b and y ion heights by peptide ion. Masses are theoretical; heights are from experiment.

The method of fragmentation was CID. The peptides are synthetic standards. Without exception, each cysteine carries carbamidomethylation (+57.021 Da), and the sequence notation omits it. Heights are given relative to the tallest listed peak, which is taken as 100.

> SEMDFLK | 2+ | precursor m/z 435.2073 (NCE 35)
147.11	16	y1
217.08	10	b2
260.20	6	y2
348.12	3	b3
391.69	4	y6^2+
407.27	100	y3
463.15	1	b4
522.29	5	y4
610.22	3	b5
653.33	25	y5
723.30	3	b6

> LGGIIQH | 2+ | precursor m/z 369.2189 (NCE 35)
156.08	26	y1
171.11	42	b2
228.13	16	b3
284.14	12	y2
312.68	4	y6^2+
341.22	56	b4
397.22	100	y3
454.30	9	b5
510.30	9	y4
567.32	99	y5
582.36	8	b6
624.35	76	y6

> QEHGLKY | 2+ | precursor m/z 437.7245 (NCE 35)
182.08	84	y1
226.60	5	b4^2+
240.64	16	y4^2+
258.11	25	b2
283.14	2	b5^2+
309.17	59	y5^2+
310.18	82	y2
347.19	100	b6^2+
373.70	16	y6^2+
395.17	16	b3
423.26	32	y3
452.19	2	b4
480.28	39	y4
565.27	45	b5
617.34	64	y5
693.37	59	b6

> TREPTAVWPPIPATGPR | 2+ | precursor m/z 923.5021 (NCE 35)
387.20	9	b3
430.24	2	y4
546.30	2	y10^2+
568.30	1	b10^2+
585.30	2	b5
595.84	1	y11^2+
598.33	16	y6
656.34	3	b6
711.41	2	y7
730.41	1	y14^2+
755.40	16	b7
759.41	1	b14^2+
787.92	1	b15^2+
794.93	3	y15^2+
808.47	12	y8
836.45	2	b16^2+
872.98	3	y16^2+
905.52	100	y9
941.48	27	b8
1038.54	3	b9
1091.60	39	y10
1190.67	14	y11
1248.67	21	b11
1261.71	8	y12
1345.73	1	b12
1416.76	4	b13
1459.81	34	y14
1517.81	4	b14
1574.83	3	b15
1588.85	7	y15
1671.89	2	b16